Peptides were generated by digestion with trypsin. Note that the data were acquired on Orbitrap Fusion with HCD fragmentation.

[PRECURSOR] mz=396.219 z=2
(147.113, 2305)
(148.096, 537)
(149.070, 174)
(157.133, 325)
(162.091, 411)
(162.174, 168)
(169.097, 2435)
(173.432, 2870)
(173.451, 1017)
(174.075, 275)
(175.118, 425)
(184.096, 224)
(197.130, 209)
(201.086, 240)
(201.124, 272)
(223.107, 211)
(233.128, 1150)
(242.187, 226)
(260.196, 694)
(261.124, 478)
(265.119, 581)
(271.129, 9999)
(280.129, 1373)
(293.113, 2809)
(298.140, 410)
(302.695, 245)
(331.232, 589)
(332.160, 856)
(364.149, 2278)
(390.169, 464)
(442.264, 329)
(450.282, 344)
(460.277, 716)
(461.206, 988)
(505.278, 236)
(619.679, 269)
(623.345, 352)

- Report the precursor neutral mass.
  790.423 Da, the result of (m/z minus 1.00728) times 2.

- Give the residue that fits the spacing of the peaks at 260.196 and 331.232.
  Subtraction gives 71.036, which matches the residue mass of alanine (A) (71.037).

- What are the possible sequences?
  IM[+15.9949]AEAIK
Estimated probability: 0.98

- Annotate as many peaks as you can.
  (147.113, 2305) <y1>
(148.096, 537) <unknown>
(149.070, 174) <unknown>
(157.133, 325) <unknown>
(162.091, 411) <unknown>
(162.174, 168) <unknown>
(169.097, 2435) <unknown>
(173.432, 2870) <unknown>
(173.451, 1017) <unknown>
(174.075, 275) <unknown>
(175.118, 425) <unknown>
(184.096, 224) <unknown>
(197.130, 209) <b2-64>
(201.086, 240) <unknown>
(201.124, 272) <unknown>
(223.107, 211) <unknown>
(233.128, 1150) <a2>
(242.187, 226) <y2-18>
(260.196, 694) <y2>
(261.124, 478) <b2>
(265.119, 581) <unknown>
(271.129, 9999) <unknown>
(280.129, 1373) <unknown>
(293.113, 2809) <unknown>
(298.140, 410) <unknown>
(302.695, 245) <unknown>
(331.232, 589) <y3>
(332.160, 856) <b3>
(364.149, 2278) <unknown>
(390.169, 464) <unknown>
(442.264, 329) <y4-18>
(450.282, 344) <unknown>
(460.277, 716) <y4>
(461.206, 988) <b4>
(505.278, 236) <unknown>
(619.679, 269) <unknown>
(623.345, 352) <unknown>

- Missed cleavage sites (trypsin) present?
  None were missed.

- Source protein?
  Oxidoreductase (CD630_16230, Q186H7), residues 272 to 278.